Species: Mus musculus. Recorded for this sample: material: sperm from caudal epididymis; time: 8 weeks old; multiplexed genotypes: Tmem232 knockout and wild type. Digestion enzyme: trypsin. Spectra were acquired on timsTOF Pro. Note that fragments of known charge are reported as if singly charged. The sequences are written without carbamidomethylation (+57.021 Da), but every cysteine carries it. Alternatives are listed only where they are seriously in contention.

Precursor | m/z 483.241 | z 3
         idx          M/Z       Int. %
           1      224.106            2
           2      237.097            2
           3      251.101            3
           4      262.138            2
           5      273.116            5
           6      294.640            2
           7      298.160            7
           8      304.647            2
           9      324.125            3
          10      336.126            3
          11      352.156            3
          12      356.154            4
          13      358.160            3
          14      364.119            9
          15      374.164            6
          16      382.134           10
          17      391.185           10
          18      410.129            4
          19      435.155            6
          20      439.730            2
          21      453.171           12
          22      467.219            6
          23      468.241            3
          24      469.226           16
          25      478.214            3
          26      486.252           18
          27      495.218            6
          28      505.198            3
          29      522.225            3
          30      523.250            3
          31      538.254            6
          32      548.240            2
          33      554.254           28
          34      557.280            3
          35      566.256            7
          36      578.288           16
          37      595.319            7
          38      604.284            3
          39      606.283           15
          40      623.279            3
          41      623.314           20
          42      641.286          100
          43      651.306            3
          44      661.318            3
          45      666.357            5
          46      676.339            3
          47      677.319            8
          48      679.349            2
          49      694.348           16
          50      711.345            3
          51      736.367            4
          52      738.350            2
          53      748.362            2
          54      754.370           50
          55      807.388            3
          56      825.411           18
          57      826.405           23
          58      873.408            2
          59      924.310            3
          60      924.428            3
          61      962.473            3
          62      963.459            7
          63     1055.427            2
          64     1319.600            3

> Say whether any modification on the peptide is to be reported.
The answer is yes: deamidation on N11.

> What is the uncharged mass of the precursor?
Multiplying (m/z − 1.00728) by 3 gives a neutral mass of 1446.701 Da.

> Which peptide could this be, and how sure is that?
KIEDHAISYTN[Deamidated]R
Estimated confidence: almost certain

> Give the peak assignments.
251.101,SY internal
273.116,y2-NH3
358.160,IED internal
374.164,y3-NH3
382.134,EDH internal
453.171,EDHA internal
468.241,b4-H2O
469.226,b4-NH3
486.252,b4
495.218,IEDH internal
554.254,y4
595.319,a5
606.283,b5-NH3
623.279,y5-H2O
623.314,b5
641.286,y5
651.306,y11-H2O 2+
666.357,a6
676.339,b6-H2O
677.319,b6-NH3
694.348,b6
736.367,y6-H2O
754.370,y6
807.388,y7-H2O
825.411,y7
962.473,y8
1319.600,y11